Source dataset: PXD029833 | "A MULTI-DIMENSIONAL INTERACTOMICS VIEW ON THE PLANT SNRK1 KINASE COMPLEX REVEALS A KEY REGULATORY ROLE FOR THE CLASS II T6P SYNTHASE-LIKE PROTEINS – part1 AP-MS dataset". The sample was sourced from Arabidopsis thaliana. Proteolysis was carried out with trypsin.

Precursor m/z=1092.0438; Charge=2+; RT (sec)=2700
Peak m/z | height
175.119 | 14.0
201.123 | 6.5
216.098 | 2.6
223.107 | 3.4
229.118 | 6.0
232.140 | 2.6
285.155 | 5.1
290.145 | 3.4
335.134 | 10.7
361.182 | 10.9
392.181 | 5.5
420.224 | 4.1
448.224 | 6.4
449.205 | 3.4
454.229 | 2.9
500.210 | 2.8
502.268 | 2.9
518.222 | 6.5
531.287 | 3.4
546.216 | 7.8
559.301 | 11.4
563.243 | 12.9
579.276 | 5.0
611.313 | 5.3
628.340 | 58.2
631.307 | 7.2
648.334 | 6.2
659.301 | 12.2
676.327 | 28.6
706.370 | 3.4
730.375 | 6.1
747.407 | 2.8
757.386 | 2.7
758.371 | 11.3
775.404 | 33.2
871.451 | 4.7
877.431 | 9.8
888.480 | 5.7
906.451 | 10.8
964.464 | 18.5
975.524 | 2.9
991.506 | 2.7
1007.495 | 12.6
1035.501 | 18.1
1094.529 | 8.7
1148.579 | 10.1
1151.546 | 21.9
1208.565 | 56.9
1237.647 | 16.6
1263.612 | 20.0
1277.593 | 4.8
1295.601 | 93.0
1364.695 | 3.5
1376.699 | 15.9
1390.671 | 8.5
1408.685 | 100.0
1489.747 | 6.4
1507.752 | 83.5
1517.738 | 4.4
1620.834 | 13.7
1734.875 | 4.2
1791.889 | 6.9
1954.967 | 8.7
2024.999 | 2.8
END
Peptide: DLYGNIVLSGGSTMFPGIADR
P(correct): 0.99
Modifications: none; Elemental formula: C96H151N25O31S; Theoretical neutral mass: 2182.0729 Da; Mass error: +0.1 ppm; Matched intensity: 78%; Bonds covered: 18 of 20; Order not shown by the fragments: D1-L2, G17-I18
Fragment matches: {"175.119": "y1", "290.145": "y2", "361.182": "y3", "531.287": "y5", "628.340": "y6", "906.451": "y8", "1007.495": "y9", "1094.529": "y10", "1151.546": "y11", "1208.565": "y12", "1295.601": "y13", "1507.752": "y15", "1620.834": "y16", "1734.875": "y17", "1791.889": "y18", "1954.967": "y19", "229.118": "b2", "392.181": "b3", "449.205": "b4", "563.243": "b5", "676.327": "b6", "775.404": "b7", "888.480": "b8", "1408.685": "b14", "611.313": "y6-NH3", "1277.593": "y13-H2O", "1489.747": "y15-H2O", "546.216": "b5-NH3", "659.301": "b6-NH3", "757.386": "b7-H2O", "758.371": "b7-NH3", "871.451": "b8-NH3", "1390.671": "b14-H2O", "201.123": "a2", "648.334": "a6", "285.155": "int. GNI", "335.134": "int. YGN", "454.229": "int. PGIAD"}